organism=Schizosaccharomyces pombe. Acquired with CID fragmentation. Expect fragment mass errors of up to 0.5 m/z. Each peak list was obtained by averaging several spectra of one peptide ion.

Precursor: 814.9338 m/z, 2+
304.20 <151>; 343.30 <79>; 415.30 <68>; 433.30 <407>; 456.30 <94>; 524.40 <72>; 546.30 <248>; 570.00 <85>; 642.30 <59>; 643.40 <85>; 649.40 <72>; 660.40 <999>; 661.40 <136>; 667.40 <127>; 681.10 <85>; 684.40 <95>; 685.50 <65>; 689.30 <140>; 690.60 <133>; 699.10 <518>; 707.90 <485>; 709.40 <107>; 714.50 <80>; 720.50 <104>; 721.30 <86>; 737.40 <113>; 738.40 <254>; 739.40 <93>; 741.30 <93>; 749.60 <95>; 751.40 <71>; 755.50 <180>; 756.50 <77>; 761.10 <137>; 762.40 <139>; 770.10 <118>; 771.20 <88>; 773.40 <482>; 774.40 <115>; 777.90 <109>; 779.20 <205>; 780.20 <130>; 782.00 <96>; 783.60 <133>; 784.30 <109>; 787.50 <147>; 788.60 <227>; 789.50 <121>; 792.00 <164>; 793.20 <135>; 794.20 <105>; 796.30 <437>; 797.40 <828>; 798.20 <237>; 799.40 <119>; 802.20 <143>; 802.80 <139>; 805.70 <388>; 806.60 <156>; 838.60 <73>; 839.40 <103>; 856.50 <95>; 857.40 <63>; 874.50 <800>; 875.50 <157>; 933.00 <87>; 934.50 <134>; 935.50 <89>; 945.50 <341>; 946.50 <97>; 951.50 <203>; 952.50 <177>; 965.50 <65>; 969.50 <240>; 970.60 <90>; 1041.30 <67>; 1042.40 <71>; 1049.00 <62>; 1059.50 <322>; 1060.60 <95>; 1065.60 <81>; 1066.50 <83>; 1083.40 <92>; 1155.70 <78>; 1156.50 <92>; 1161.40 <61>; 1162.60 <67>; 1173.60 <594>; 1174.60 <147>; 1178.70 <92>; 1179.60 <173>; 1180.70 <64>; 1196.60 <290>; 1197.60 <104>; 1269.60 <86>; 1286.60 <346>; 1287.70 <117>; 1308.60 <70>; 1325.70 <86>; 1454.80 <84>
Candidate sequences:
  TLQINNATLNIEER (0.99)
Mods: none; Elemental formula: C68H117N21O25; Matched intensity: 55%; Backbone bonds with an ion: 12 of 13; Protein match: Putative G3BP-like protein (nxt3, O94260); Residues whose order the peaks leave open: T1-L2
Peak annotations:
304.20,y2
343.30,b3
415.30,y3-H2O
433.30,y3
456.30,b4
546.30,y4
642.30,y5-H2O
660.40,y5
661.40,y5 isotope
667.40,b6-NH3
684.40,b6
707.90,y12++
737.40,b7-H2O
738.40,b7-NH3
739.40,b7-NH3 isotope
773.40,y6
774.40,y6 isotope
805.70,p-H2O++
839.40,b8-NH3
856.50,b8
874.50,y7
875.50,y7 isotope
945.50,y8
946.50,y8 isotope
951.50,b9-H2O
969.50,b9
970.60,b9 isotope
1042.40,y9-NH3
1059.50,y9
1060.60,y9 isotope
1065.60,b10-H2O
1155.70,y10-H2O
1173.60,y10
1174.60,y10 isotope
1178.70,b11-H2O
1179.60,b11-NH3
1180.70,b11-NH3 isotope
1196.60,b11
1197.60,b11 isotope
1269.60,y11-NH3
1286.60,y11
1287.70,y11 isotope
1308.60,b12-NH3
1325.70,b12
1454.80,b13